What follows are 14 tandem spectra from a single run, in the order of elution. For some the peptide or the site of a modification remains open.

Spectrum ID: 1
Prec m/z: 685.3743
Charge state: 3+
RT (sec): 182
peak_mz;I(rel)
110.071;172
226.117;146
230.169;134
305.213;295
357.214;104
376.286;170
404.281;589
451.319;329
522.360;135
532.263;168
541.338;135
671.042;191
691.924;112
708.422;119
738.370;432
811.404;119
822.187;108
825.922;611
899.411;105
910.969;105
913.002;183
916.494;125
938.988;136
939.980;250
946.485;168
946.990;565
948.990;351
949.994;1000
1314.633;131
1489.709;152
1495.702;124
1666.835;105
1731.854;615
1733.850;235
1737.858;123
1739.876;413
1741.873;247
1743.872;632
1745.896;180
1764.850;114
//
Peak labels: 451.319: y(1) +K(+304.21) | 522.360: y(2) +A | 708.422: y(4) +EG | 825.922: y(13)(2+) | 404.281: b(1) +(+304.21)-V | 541.338: b(2) +H | 532.263: b(7)(2+) | 738.370: b(11)(2+) | 376.286: a(1) | 110.071: immonium H | 305.213: cleaved tag
ID: (+304.21)-VHAENGELVAEGAK(+304.21) with a sodium ion in place of a proton (+21.982 Da) (unlocalised)
P(correct): 0.90
Runners-up: none close

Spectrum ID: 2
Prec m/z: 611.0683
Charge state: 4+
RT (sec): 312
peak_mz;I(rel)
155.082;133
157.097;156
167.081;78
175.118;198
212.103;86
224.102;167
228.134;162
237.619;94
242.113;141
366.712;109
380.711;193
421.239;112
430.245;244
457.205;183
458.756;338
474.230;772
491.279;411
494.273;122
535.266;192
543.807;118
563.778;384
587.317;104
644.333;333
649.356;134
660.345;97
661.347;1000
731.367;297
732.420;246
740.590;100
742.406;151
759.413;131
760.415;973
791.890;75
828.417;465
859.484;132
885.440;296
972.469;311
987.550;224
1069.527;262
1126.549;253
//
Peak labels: 175.118: y(1) +R | 474.230: y(4) +P(+15.99)GE | 237.619: y(4)(2+) | 587.317: y(5) +L | 644.333: y(6) +G | 731.367: y(7) +S | 828.417: y(8) +P | 885.440: y(9) +G | 972.469: y(10) +S | 1069.527: y(11) +P | 535.266: y(11)(2+) | 1126.549: y(12) +G | 563.778: y(12)(2+) | 791.890: y(18)(2+) | 491.279: b(2) +(+304.21)-GE | 661.347: b(4) +P(+15.99)G | 760.415: b(5) +V | 859.484: b(6) +V | 987.550: b(8) +GA | 457.205: y(4)-17 | 742.406: b(5)-18 | 732.420: a(5) | 155.082: GP internal | 157.097: GV internal | 224.102: GPS-18 internal | 228.134: VGA internal | 242.113: GPS internal
ID: (+304.21)-GEP(+15.99)GVVGAVGTAGPSGPSGLP(+15.99)GER
P(correct): 0.75
Runners-up: none close

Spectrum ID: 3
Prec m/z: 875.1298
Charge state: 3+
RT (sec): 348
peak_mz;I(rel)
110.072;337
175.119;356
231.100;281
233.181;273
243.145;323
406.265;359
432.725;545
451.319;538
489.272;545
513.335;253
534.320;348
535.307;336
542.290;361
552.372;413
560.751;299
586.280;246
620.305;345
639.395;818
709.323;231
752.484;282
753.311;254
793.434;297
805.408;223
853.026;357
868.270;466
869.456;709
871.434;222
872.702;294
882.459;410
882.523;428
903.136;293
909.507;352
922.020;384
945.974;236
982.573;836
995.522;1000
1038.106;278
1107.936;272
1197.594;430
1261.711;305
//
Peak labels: 451.319: y(1) +K(+304.21) | 552.372: y(2) +T | 639.395: y(3) +S | 752.484: y(4) +I | 982.573: y(6) +TE | 406.265: b(1) +(+304.21)-T | 535.307: b(2) +E | 882.459: b(5) +M(+15.99)VT | 995.522: b(6) +I | 1197.594: b(8) +SD | 871.434: b(13)(2+) | 805.408: y(12)-18(2+)
ID: (+304.21)-TEM(+15.99)VTISDASQ(+0.98)RTEISTK(+304.21) at M+1
P(correct): 0.90
Runners-up: none close

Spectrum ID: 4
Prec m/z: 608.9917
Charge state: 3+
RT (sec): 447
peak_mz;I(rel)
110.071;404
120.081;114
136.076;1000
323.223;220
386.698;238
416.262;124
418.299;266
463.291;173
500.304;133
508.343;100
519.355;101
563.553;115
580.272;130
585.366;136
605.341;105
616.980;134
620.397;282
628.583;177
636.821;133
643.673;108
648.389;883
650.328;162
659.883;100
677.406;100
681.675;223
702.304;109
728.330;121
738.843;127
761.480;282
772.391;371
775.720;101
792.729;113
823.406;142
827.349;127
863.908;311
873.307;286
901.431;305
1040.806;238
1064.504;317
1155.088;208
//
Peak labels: 416.262: y(3) +IQR | 772.391: y(7) | 386.698: y(7)(2+) | 901.431: y(8) +E | 1064.504: y(9) +Y | 418.299: b(1) +(+304.21)-I | 519.355: b(2) +T | 648.389: b(3) +E | 761.480: b(4) +I | 620.397: a(3) | 136.076: immonium Y
ID: (+304.21)-ITEIYEGT(-18.01)SEIQR
P(correct): 0.40
Runners-up: (+304.21)-ITEIYEGTS(-18.01)EIQR (confidence 0.30); (+304.21)-ITEIYEGTSE(-18.01)IQR (confidence 0.20)
The site of the modification is ambiguous.

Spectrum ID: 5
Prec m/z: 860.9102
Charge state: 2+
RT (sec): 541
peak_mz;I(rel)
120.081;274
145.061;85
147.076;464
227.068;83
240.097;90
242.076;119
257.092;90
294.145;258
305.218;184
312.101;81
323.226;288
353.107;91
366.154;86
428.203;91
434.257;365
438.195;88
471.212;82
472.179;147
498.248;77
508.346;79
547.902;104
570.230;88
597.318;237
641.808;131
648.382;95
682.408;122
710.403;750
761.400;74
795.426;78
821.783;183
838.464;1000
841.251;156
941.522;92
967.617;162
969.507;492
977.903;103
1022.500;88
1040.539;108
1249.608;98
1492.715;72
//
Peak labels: 147.076: y(1) +Q | 294.145: y(2) +F | 438.195: y(4) +GS | 434.257: b(1) +(+304.21)-E | 597.318: b(2) +Y | 710.403: b(3) +L | 838.464: b(4) +Q | 969.507: b(5) +M | 1040.539: b(6) +A | 682.408: a(3) | 145.061: GS internal | 120.081: immonium F
ID: (+304.21)-EYLQMAQN(+0.98)GSFQ
P(correct): 0.85
Runners-up: none close

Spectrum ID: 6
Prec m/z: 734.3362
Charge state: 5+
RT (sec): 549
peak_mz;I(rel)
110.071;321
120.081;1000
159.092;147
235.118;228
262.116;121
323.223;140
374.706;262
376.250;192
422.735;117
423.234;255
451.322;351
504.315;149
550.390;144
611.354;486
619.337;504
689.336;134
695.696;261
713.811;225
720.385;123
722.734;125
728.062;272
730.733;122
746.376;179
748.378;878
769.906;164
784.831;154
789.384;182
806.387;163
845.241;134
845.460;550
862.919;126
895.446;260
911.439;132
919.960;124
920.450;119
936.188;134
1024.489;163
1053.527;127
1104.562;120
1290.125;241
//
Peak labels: 451.322: y(1) +K(+304.21) | 611.354: y(2) +C(+57.02) | 374.706: y(3)(2+) +H | 845.460: y(4) +P | 423.234: y(4)(2+) | 689.336: y(9)(2+) | 789.384: y(11)(2+) +SL | 862.919: y(12)(2+) +F | 919.960: y(13)(2+) +N | 376.250: b(1) +(+304.21)-A | 504.315: b(2) +Q | 619.337: b(3) +D | 748.378: b(4) +E | 895.446: b(5) +F | 1024.489: b(6) +E | 911.439: y(13)-17(2+) | 720.385: a(4) | 730.733: precursor-17(5+) | 235.118: PH internal | 262.116: NF internal | 110.071: immonium H | 120.081: immonium F
ID: (+304.21)-AQDEFEC(+57.02)ANGEC(+57.02)INFSLTC(+57.02)DGVPHC(+57.02)K(+304.21) at M+1
P(correct): 0.98
Runners-up: none close

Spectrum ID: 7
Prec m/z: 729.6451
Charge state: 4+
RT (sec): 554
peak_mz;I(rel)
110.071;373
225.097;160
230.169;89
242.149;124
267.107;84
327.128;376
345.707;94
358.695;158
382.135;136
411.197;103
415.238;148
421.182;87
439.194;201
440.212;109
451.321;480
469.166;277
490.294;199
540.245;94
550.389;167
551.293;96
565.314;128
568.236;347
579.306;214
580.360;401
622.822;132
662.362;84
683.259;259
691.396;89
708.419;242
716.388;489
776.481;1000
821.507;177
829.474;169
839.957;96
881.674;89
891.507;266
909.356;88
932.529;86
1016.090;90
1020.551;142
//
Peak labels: 451.321: y(1) +K(+304.21) | 580.360: y(2) +E | 708.419: y(3) +Q | 821.507: y(4) +L | 490.294: b(3) +(+304.21)-GAG | 716.388: b(5) +PE | 829.474: b(6) +I | 691.396: y(3)-17 | 345.707: y(3)-18(2+) | 932.529: y(5)-17 | 327.128: N(+0.98)PN internal | 440.212: PNDI internal
ID: (+304.21)-GAGPEIRDAIQN(+0.98)PNDIQLQEK(+304.21)
P(correct): 0.35
Runners-up: (+304.21)-GAGPEIRDAIQNPN(+0.98)DIQLQEK(+304.21) (confidence 0.35); (+304.21)-GAGPEIRDAIQ(+0.98)NPNDIQLQEK(+304.21) (confidence 0.10); (+304.21)-GAGPEIRDAIQNPNDIQ(+0.98)LQEK(+304.21) (confidence 0.05)

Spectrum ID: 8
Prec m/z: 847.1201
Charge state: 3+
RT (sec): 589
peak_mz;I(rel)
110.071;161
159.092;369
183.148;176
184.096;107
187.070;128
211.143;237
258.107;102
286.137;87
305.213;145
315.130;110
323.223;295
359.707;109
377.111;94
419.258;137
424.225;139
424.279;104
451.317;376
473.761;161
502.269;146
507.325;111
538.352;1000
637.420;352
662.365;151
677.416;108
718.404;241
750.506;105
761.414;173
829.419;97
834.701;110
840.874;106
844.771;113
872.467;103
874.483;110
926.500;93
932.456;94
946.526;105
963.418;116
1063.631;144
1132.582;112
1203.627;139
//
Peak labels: 451.317: y(1) +K(+304.21) | 538.352: y(2) +S | 637.420: y(3) +V | 750.506: y(4) +L | 424.279: y(5)(2+) +P | 1063.631: y(7) +TD | 419.258: b(1) +(+304.21)-N | 718.404: b(3) +AK(+100.02) | 359.707: b(3)(2+) | 424.225: b(4)(2+) +E | 946.526: b(5) +V | 473.761: b(5)(2+) | 502.269: b(6)(2+) +G | 1132.582: b(7) +E | 1203.627: b(8) +A | 183.148: PL-28 internal | 187.070: GE internal | 211.143: PL internal | 258.107: GEA internal | 286.137: EVG internal | 377.111: C(+57.02)TD internal | 305.213: cleaved tag
ID: (+304.21)-NAK(+100.02)EVGEAIC(+57.02)TDPLVSK(+304.21)
P(correct): 0.90
Runners-up: none close

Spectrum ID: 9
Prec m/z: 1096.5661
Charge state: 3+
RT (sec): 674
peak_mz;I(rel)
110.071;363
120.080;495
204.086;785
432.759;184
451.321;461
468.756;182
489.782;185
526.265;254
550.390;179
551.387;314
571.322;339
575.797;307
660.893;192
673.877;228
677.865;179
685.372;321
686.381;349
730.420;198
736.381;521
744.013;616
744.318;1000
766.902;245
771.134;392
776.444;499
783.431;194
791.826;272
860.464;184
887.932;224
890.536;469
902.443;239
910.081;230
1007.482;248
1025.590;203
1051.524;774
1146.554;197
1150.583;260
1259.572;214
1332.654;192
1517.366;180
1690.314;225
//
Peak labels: 451.321: y(1) +K(+304.21) | 736.381: b(4) | 1051.524: b(7) +LSD | 1150.583: b(8) +V
ID: (+304.21)-STQDLSDVSMDEVGIPLRN(+0.98)TERSK(+304.21) at M+1
P(correct): 0.45
Runners-up: (+304.21)-STQDLSDVSMDEVGIPLRNTERSK(+304.21) at M+2 (confidence 0.15)
Deamidation and a 13C precursor both add about 1 Da.

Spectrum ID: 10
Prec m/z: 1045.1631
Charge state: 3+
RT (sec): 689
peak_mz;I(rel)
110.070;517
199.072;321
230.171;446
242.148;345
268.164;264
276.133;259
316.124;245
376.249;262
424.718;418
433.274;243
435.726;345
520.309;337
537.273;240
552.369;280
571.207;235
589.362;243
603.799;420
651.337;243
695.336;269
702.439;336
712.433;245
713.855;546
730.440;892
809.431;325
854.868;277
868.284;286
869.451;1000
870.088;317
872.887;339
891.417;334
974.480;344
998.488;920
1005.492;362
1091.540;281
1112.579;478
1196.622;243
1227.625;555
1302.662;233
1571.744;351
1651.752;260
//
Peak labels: 869.451: y(7) | 998.488: y(8) +E | 1571.744: y(13) | 376.249: b(1) +(+304.21)-A | 433.274: b(2) +G | 520.309: b(3) +S | 730.440: b(5) +PL | 1091.540: b(8) +C(+57.02)NS | 712.433: b(5)-18 | 316.124: NSN internal | 695.336: PSYSLF internal
ID: (+304.21)-AGSPLC(+57.02)NSNLQDSEEDIEPSYSLFR at M+1
P(correct): 0.85
Runners-up: none close

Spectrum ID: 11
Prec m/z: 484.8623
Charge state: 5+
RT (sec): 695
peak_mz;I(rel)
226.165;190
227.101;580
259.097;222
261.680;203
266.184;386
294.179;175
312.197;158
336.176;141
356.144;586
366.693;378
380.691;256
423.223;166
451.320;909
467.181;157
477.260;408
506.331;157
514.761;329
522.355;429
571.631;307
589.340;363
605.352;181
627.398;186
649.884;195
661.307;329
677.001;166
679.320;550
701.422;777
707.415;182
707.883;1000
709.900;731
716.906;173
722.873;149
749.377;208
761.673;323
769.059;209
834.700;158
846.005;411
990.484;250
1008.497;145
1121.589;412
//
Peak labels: no ion series assigned
ID: unidentified

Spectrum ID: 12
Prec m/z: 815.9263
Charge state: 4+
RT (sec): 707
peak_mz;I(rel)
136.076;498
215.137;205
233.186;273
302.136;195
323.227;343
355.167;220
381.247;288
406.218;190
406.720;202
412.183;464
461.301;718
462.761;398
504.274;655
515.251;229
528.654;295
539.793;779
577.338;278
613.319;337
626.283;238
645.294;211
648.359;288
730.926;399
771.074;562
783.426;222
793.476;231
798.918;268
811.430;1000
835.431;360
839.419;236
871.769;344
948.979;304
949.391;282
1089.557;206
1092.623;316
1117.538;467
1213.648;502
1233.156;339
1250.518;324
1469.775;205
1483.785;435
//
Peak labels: 793.476: y(4) | 1092.623: y(7) +GEI | 648.359: b(4) | 811.430: b(5) +Y | 783.426: a(5) | 136.076: immonium Y
ID: (+304.21)-TGNAYLTAELSTPDGSVADGEILDNK(+304.21) at M+1
P(correct): 0.60
Runners-up: none close

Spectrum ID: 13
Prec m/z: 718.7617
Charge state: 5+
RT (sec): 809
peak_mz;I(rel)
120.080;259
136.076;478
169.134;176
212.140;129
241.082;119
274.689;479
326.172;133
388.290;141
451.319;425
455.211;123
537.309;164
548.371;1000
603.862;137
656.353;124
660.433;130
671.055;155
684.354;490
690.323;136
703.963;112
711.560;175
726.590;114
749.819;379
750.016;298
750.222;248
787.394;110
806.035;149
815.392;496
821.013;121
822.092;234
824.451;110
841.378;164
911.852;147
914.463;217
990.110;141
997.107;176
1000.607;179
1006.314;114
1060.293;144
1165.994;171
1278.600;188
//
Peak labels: 451.319: y(1) +K(+304.21) | 548.371: y(2) +P | 274.689: y(2)(2+) | 537.309: y(7)(2+) | 684.354: b(3) +(+304.21)-TDY | 815.392: b(4) +M | 914.463: b(5) +V | 1278.600: b(9) | 656.353: a(3) | 787.394: a(4) | 326.172: PVE internal | 455.211: PVEE internal | 120.080: immonium F | 136.076: immonium Y
ID: (+304.21)-TDYMVGSYGPRAEEYEFLTPVEEAPK(+304.21) at M+3
P(correct): 0.90
Runners-up: none close

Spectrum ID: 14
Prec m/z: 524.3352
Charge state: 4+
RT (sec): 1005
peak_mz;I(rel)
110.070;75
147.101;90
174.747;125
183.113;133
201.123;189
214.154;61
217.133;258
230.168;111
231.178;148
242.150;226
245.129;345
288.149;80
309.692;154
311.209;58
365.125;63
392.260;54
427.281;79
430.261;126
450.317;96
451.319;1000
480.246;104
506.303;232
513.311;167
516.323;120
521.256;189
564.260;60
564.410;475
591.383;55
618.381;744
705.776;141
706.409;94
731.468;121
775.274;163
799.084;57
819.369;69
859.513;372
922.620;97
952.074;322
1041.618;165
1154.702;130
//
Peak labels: 451.319: y(1) +K(+304.21) | 564.410: y(2) +L | 618.381: b(3) +(+304.21)-EAL | 731.468: b(4) +L | 859.513: b(5) +Q | 1041.618: b(7)-18 | 1154.702: b(8)-18 | 183.113: IS-18 internal | 201.123: IS internal | 214.154: LQ-28 internal | 217.133: PF-28 internal | 242.150: LQ internal | 245.129: PF internal
ID: (+304.21)-EALLQISIPFLLK(+304.21) at M+1
P(correct): 0.90
Runners-up: none close

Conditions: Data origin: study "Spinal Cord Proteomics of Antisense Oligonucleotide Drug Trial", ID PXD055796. Taxonomy: Homo sapiens. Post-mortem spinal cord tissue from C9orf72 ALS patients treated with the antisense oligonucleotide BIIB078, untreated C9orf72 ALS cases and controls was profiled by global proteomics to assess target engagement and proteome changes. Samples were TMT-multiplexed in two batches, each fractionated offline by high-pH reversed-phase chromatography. The sample: run type: fraction series; material: spinal cord tissue; extract: high-pH reversed-phase peptide fraction; fraction: 58. Proteolytic enzyme: trypsin. Acquisition: HCD on Orbitrap Astral.